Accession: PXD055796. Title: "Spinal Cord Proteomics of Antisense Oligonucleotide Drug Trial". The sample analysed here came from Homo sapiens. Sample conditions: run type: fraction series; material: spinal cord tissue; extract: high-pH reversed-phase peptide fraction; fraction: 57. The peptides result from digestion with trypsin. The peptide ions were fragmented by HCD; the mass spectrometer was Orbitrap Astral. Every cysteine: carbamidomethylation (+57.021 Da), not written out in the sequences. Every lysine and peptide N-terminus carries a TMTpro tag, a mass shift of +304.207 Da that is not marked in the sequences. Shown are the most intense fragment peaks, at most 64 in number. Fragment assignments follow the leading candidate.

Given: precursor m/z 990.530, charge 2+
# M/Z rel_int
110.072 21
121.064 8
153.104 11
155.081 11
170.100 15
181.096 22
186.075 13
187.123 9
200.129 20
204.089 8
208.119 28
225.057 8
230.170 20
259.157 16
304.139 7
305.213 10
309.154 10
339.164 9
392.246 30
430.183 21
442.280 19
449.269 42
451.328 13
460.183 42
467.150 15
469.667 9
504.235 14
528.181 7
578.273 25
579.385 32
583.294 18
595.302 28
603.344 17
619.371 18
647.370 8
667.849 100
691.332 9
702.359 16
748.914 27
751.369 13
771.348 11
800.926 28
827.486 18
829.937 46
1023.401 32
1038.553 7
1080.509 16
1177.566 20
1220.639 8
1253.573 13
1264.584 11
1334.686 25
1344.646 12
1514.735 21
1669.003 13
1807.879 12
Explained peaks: 451.328 [y1]; 579.385 [y2]; 1038.553 [y6]; 392.246 [b1]; 449.269 [b2]; 647.370 [b4]
Rank 1: SGPTPPTSENEQK
Reliability: good
Theoretical neutral mass: 1979.0457 Da | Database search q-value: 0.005 | Order taken from the database: P3-T4, P5-T7, S8-E11